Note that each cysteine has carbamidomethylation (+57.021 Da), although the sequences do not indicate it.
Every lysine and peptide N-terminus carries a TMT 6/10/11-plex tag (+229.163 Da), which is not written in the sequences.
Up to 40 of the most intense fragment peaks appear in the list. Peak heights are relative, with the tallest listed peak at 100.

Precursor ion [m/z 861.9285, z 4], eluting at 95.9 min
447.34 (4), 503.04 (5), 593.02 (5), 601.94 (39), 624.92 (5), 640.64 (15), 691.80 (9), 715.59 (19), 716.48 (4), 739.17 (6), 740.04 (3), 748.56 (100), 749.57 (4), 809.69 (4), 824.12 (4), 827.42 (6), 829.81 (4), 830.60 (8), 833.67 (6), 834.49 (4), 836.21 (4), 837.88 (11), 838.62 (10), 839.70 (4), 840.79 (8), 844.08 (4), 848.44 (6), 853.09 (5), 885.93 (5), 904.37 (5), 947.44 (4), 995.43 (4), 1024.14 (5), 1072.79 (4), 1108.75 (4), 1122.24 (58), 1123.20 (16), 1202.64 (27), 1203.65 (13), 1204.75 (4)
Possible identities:
  SSEKNEDFAAHPGEDAVPTGPDCQAK	probable, 90%
Elemental formula: C138[13C]12H233N36[15N]3O51S
Mass error: -0.7 ppm
Matched intensity: 66%
Bond coverage: 7 of 25
From protein: A-kinase anchor protein 12 (AKAP12, Q02952)
Measured neutral mass: 3443.685 Da
Order not fixed by the main ion series: S1-D7, F8-H11, P12-D15, P18-G20, P21-Q24, A25-K26
Annotated peaks: y2 at 447.34 | y6 at 947.44 | y9 at 1202.64 | y9²⁺ at 601.94 | y15²⁺ at 885.93 | b7²⁺ at 624.92 | b15³⁺ at 691.80 | b16²⁺ at 1072.79 | b16³⁺ at 715.59 | b17²⁺ at 1122.24 | b17³⁺ at 748.56 | y14²⁺ or b11²⁺ at 837.88 | y9 isotope at 1203.65

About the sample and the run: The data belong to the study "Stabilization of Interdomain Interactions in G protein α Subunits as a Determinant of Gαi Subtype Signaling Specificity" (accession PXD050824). Sample: Homo sapiens. Digestion was done with trypsin. How were the spectra acquired? On Orbitrap Fusion, using CID. The fragment scans are low resolution (about ±0.5 m/z).